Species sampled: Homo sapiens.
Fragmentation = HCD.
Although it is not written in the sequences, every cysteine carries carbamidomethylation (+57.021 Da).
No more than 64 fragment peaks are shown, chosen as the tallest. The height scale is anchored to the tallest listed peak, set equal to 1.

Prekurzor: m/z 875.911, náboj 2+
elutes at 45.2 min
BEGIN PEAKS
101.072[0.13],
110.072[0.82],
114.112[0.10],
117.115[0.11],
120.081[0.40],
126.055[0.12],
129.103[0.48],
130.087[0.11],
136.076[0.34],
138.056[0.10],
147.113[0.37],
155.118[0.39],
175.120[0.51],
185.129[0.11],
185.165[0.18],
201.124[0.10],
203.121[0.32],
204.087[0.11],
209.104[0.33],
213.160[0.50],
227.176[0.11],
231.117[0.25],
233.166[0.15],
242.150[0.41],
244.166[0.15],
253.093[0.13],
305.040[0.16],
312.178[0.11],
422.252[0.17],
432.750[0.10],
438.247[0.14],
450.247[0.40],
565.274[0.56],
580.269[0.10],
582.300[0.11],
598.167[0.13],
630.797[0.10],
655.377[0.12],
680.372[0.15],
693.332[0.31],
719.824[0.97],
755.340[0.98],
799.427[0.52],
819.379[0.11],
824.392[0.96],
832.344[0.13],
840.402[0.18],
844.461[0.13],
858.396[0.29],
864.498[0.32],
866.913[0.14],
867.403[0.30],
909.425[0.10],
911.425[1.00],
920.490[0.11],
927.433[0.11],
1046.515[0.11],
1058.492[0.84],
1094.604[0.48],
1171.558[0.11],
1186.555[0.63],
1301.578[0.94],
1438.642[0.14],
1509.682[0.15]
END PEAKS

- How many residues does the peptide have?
  16 residues long.

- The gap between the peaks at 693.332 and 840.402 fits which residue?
  Gap: 147.070 | Match: phenylalanine (F) | Residue mass: 147.068

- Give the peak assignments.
  175.120 y1
580.269 y6
824.392 y8
911.425 y9
1058.492 y10
1186.555 y11
1301.578 y12
1438.642 y13
719.824 y13++
1509.682 y14
755.340 y14++
819.379 y15++
242.150 b2
450.247 b4
565.274 b5
693.332 b6
840.402 b7
927.433 b8
1171.558 b10
909.425 b8-H2O
422.252 a4
866.913 parent-H2O++
867.403 parent-NH3++
209.104 internal-AH
253.093 internal-HD
101.072 Imm-Q
110.072 Imm-H
120.081 Imm-F

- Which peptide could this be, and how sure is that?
  LQAHDQFSPFSSSSGR
ID confidence: 0.99

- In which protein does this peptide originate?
  Methylcrotonoyl-CoA carboxylase subunit alpha, mitochondrial (MCCC1, Q96RQ3), residues 528 to 543.